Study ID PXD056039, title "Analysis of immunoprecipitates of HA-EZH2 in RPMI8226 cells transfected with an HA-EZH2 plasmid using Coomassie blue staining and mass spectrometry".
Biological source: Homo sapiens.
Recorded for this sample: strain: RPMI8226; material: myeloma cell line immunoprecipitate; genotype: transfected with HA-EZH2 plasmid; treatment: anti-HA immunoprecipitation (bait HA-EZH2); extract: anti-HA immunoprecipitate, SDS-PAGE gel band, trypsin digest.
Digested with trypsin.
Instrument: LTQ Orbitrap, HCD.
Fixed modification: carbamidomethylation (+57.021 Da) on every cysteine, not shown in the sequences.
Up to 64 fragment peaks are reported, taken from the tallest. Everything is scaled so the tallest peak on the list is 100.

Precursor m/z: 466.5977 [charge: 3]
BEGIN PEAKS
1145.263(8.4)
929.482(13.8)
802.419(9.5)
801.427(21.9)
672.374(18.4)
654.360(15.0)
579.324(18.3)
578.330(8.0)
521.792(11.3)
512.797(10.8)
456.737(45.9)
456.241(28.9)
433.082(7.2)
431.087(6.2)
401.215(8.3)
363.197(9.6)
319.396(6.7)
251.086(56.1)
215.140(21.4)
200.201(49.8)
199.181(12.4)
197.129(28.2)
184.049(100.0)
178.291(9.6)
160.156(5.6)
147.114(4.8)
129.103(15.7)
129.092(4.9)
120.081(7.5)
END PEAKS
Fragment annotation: 456.737 y7-NH3++ | 456.241 y7-H2O++ | 801.427 y6 | 215.140 a2 | 654.360 y5 | 929.482 y7 | 521.792 y8++ | 363.197 y3 | 401.215 y6++ | 578.330 y9++ | 120.081 imm. F
Peptide matches:
* ELLIQFYKSTR, probability 0.99
Error: -0.1 ppm
Explained intensity: 34%
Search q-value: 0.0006
Observed mass: 1396.771 Da